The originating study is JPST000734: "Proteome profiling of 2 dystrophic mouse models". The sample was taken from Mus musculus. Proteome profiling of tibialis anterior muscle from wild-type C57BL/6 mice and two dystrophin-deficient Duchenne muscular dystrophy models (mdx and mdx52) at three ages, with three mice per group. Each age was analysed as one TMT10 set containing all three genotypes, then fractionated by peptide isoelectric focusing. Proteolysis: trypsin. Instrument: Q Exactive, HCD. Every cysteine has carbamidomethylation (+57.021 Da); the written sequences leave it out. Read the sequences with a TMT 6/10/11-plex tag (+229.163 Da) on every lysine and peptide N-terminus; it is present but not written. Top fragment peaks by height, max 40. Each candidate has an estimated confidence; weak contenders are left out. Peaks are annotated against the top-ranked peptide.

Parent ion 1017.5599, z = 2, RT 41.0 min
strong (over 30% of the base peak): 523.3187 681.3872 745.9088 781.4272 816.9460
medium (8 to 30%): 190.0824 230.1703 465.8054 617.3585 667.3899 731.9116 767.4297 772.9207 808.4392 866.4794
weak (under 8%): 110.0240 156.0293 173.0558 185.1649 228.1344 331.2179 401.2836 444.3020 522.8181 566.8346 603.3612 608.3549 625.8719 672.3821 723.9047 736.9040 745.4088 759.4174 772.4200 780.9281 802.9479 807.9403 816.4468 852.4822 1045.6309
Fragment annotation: 173.0558 [y2-NH3] | 190.0824 [y2] | 228.1344 [internal LN] | 230.1703 [cleaved tag] | 331.2179 [b1] | 444.3020 [b2] | 608.3549 [b7-H2O 2+] | 617.3585 [b7 2+] | 672.3821 [b8-H2O 2+] | 681.3872 [b8 2+] | 736.9040 [b9-H2O 2+] | 745.9088 [b9 2+] | 772.4200 [b10-H2O 2+] | 772.9207 [b10-NH3 2+] | 781.4272 [b10 2+] | 807.9403 [b11-H2O 2+] | 808.4392 [b11-NH3 2+] | 816.9460 [b11 2+] | 866.4794 [b12 2+] | 1045.6309 [b5]
Match: TLKEDSTQEAAVLNG (0.99)
Modified residues: only the fixed ones | Precursor error: +0.3 ppm | Explained intensity: 68% | Bonds covered: 10 of 14 | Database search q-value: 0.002 | Neutral mass: 2033.105 Da | Termini: one end was not made by the enzyme | Residues whose order the peaks leave open: K3-D5, S6-T7, N14-G15